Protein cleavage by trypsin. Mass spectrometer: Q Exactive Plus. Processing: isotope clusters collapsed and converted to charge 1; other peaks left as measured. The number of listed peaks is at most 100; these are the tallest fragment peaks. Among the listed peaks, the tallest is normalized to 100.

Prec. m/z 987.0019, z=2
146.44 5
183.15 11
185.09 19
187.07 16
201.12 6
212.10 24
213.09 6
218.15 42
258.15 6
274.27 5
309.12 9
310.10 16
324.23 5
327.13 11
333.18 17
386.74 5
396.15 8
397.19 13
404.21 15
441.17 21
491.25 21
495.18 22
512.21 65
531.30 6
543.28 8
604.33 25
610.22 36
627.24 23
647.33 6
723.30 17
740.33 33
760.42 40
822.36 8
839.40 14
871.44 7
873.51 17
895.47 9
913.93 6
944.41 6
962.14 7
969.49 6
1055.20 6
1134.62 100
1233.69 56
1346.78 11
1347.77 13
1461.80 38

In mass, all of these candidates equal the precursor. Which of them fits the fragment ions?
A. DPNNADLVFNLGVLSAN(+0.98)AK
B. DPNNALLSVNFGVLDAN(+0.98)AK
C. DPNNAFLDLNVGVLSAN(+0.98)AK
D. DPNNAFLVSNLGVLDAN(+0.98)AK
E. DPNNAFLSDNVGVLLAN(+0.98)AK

Which one? A, DPNNADLVFNLGVLSAN(+0.98)AK. How many b and y ions match? 18 for A, 8 for B, 11 for C, 9 for D and 8 for E.

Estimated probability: 99%
Fragment matches:
1134.62,y11
512.21,b5
1233.69,y12
218.15,y2
760.42,y8
1461.80,y14
610.22,b6-NH3
740.33,b7
604.33,y6
212.10,int PN
627.24,b6
495.18,b5-NH3
441.17,b4
491.25,y5
185.09,a2
333.18,y3
723.30,b7-NH3
873.51,y9
187.07,int AD
310.10,b3-NH3
404.21,y4
839.40,b8
397.19,int PNNA
327.13,b3
1346.78,y13
309.12,b3-H2O
822.36,b8-NH3
213.09,b2
201.12,y2-NH3